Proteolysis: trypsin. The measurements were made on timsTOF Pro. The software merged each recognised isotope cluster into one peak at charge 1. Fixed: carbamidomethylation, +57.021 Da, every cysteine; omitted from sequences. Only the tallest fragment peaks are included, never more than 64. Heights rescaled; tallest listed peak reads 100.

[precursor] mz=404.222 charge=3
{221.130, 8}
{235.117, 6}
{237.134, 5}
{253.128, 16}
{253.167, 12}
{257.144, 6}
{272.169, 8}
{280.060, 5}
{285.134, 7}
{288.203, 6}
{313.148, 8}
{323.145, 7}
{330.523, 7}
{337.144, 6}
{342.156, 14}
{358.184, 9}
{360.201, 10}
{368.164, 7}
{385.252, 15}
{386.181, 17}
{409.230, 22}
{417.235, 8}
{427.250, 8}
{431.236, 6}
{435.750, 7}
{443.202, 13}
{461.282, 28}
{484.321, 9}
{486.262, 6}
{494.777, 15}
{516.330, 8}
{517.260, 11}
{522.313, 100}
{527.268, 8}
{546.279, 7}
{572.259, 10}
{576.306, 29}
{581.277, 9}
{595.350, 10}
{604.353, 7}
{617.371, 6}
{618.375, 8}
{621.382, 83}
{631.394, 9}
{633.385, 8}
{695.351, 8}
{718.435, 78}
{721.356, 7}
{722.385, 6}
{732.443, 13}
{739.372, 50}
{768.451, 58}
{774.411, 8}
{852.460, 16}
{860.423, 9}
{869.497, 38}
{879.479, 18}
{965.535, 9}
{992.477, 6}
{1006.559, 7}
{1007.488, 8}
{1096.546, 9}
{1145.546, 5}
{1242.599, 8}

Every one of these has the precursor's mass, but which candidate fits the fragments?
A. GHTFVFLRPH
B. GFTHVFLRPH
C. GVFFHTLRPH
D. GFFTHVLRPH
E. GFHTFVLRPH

GFHTFVLRPH, labeled E.

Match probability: 0.99
Interpreted peaks: 235.117 -> y2-H2O+, 253.128 -> y2+, 285.134 -> internal FH, 342.156 -> b3+, 386.181 -> internal FHT, 409.230 -> y3+, 443.202 -> b4+, 494.777 -> y8-H2O++, 516.330 -> internal FVLR, 522.313 -> y4+, 572.259 -> b5-H2O+, 604.353 -> y5-NH3+, 621.382 -> y5+, 768.451 -> y6+, 869.497 -> y7+, 1006.559 -> y8+